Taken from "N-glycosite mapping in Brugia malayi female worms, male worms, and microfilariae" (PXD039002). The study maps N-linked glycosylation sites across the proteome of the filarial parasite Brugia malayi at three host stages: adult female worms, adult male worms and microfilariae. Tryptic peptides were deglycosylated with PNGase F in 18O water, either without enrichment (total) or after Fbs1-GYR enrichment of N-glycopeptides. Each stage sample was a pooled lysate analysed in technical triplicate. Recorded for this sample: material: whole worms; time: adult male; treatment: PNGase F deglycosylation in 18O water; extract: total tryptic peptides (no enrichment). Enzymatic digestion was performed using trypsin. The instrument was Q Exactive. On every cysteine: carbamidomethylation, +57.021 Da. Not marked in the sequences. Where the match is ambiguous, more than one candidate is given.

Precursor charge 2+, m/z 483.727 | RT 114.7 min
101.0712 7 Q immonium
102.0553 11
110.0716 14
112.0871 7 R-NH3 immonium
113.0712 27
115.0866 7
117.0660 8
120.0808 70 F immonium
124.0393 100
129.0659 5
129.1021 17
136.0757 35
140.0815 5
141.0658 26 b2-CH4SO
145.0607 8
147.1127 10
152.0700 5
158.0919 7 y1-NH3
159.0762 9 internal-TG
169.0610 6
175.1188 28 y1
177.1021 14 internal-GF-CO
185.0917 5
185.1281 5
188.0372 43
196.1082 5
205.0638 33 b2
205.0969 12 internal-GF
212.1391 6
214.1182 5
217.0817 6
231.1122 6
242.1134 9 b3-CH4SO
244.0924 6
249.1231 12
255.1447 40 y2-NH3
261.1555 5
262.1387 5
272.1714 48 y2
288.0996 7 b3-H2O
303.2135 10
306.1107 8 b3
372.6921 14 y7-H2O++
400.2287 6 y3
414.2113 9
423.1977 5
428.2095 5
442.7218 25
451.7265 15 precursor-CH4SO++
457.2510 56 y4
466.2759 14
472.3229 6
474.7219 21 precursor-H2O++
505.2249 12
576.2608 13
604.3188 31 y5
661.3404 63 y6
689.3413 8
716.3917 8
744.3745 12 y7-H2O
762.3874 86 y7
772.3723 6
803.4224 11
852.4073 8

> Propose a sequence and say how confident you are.
GM[+15.9949]TGFGQPR
Reliability: 99%